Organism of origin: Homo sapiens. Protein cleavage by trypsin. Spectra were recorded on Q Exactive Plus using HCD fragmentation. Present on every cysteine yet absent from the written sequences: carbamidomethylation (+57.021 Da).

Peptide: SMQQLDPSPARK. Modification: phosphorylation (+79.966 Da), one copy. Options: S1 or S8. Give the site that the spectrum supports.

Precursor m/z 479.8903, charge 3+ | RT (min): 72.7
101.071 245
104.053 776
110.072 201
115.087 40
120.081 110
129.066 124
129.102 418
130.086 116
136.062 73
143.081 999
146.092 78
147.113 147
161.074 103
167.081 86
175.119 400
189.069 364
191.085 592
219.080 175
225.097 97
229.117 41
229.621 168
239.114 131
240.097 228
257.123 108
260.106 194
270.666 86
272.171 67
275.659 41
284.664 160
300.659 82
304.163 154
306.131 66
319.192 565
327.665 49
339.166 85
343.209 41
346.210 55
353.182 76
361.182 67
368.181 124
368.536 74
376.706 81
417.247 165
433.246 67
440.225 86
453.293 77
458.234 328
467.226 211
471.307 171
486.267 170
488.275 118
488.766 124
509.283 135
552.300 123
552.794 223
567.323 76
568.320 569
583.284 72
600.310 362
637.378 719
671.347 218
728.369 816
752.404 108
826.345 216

Looking at b2 at 219.080 and y6^2 at 368.181, the match is with S8, not with S1. The site is S8: SMQQLDPS(ph)PARK.

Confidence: confident, 99%
Labelled peaks: 147.113 is y1; 471.307 is y4; 368.181 is y6^2; 219.080 is b2; 129.102 is y1-H2O; 130.086 is y1-NH3; 453.293 is y4-H2O; 270.666 is y5-H3PO4^2; 637.378 is y6-H3PO4; 319.192 is y6-H3PO4^2; 752.404 is y7-H3PO4; 376.706 is y7-H3PO4^2; 433.246 is y8-H3PO4^2; 191.085 is a2; 101.071 is immonium Q; 104.053 is immonium M